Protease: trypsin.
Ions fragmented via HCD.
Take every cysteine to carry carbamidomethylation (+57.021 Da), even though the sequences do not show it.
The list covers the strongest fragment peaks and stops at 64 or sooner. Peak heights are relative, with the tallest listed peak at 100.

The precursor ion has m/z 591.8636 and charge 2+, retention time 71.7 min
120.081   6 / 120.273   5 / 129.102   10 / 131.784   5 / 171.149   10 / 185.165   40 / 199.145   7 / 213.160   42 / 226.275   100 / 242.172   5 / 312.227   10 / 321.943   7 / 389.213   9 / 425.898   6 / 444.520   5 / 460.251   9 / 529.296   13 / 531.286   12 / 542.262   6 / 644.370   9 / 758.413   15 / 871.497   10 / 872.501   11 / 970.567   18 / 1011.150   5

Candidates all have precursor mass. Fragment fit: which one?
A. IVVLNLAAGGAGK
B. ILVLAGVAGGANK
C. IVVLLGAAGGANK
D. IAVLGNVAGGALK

IVVLNLAAGGAGK, option A. Count of matched b and y ions: 9 for A, 1 for B, 6 for C and 0 for D.

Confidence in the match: almost certain
Fragment assignments: 129.102 [y1-H2O]; 171.149 [int VV-CO]; 185.165 [a2]; 199.145 [int VV]; 213.160 [b2]; 312.227 [b3]; 389.213 [y5]; 460.251 [y6]; 531.286 [y7]; 644.370 [y8]; 758.413 [y9]; 871.497 [y10]; 872.501 [y10 isotope]; 970.567 [y11]